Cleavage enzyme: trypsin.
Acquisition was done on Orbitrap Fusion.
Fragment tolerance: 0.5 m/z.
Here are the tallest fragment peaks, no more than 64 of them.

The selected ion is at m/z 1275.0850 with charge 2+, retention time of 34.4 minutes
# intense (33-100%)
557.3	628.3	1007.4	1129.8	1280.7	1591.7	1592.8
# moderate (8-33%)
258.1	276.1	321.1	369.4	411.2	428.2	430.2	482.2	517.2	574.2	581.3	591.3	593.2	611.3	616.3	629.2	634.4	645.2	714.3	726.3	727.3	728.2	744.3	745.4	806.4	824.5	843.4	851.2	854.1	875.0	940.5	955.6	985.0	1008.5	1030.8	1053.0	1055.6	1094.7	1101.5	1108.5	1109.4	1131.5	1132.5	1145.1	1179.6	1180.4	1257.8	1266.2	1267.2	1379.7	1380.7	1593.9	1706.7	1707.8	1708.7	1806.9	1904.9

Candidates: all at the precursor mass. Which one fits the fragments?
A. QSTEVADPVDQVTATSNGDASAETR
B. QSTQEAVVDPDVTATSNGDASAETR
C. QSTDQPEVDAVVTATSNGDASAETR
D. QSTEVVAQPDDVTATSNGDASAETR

B
b and y ions matched to peaks: 10 for A, 18 for B, 8 for C and 14 for D.

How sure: confident, 99%
Peak labels:
276.1: y2
428.2: b4-NH3
557.3: b5-NH3
574.2: b5
581.3: y12-H2O(2+)
616.3: y6-H2O
628.3: b6-NH3
629.2: b6-NH3 iso1
634.4: y6
645.2: b6
726.3: b7-H2O
727.3: b7-NH3
744.3: b7
806.4: y8
843.4: b8
854.1: y17(2+)
940.5: b9-H2O
1007.4: y10
1008.5: y10 iso1
1053.0: y21(2+)
1055.6: b10
1108.5: y11
1109.4: y11 iso1
1179.6: y12
1180.4: y12 iso1
1266.2: precursor-H2O(2+)
1280.7: y13
1379.7: y14
1380.7: y14 iso1
1591.7: y16
1592.8: y16 iso1
1706.7: y17
1904.9: y19